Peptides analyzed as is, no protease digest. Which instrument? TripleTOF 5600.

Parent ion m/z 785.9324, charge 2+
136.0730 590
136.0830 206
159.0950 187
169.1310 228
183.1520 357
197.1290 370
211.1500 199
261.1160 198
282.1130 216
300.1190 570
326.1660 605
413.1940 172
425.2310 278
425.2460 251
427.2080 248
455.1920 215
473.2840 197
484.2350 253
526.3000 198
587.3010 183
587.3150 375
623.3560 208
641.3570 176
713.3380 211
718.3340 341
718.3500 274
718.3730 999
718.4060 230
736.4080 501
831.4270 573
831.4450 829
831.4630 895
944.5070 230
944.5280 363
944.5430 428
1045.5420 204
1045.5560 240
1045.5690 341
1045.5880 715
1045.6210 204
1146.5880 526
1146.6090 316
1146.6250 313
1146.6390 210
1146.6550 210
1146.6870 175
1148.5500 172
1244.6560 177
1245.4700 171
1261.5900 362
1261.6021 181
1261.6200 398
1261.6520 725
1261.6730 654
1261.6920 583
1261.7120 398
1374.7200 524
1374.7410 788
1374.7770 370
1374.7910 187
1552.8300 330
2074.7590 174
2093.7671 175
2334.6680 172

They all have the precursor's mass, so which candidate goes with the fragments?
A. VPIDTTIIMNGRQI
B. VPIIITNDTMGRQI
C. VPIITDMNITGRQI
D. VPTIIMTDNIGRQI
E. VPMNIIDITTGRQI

The answer is A.

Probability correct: 99%
Assignments:
* 169.1310 = a2
* 197.1290 = b2
* 425.2460 = b4
* 473.2840 = y4
* 587.3150 = y5
* 718.3730 = y6
* 736.4080 = y13++
* 831.4450 = y7
* 944.5280 = y8
* 1045.5880 = y9
* 1146.6250 = y10
* 1261.6520 = y11
* 1374.7410 = y12